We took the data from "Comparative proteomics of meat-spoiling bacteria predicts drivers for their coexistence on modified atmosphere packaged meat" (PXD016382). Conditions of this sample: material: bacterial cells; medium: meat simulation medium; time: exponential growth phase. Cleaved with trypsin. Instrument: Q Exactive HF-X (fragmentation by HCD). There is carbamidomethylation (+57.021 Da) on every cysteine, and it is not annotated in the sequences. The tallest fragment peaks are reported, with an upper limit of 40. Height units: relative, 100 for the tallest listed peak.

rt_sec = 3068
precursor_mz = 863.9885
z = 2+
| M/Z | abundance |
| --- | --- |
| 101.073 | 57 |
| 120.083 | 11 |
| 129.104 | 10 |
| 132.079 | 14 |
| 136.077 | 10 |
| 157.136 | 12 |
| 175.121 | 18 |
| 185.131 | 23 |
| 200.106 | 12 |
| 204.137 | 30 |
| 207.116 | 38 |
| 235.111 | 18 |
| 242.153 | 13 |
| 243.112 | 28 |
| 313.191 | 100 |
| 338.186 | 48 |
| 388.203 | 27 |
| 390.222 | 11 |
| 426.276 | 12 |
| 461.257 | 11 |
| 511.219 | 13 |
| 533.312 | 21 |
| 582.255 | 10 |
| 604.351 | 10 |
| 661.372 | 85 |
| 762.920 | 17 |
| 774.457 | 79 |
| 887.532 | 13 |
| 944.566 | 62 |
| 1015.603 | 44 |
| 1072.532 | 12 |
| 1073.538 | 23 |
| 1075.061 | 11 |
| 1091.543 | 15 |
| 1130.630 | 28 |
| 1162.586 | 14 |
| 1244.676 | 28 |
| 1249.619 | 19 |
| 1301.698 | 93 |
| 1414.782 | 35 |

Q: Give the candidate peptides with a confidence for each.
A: LAQLGNDAGIIGASSLAR
Conf.: secure
Runners-up: none found

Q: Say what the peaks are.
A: 101.073 [immonium Q], 157.136 [a2], 175.121 [y1], 185.131 [b2], 200.106 [internal-AQ], 242.153 [internal-QL], 313.191 [b3], 426.276 [b4], 533.312 [y5], 604.351 [y6], 661.372 [y7], 762.920 [y16-H2O++], 774.457 [y8], 944.566 [y10], 1015.603 [y11], 1130.630 [y12], 1244.676 [y13], 1301.698 [y14], 1414.782 [y15]

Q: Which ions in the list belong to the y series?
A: y1, y5, y6, y7, y8, y10, y11, y12, y13, y14 and y15.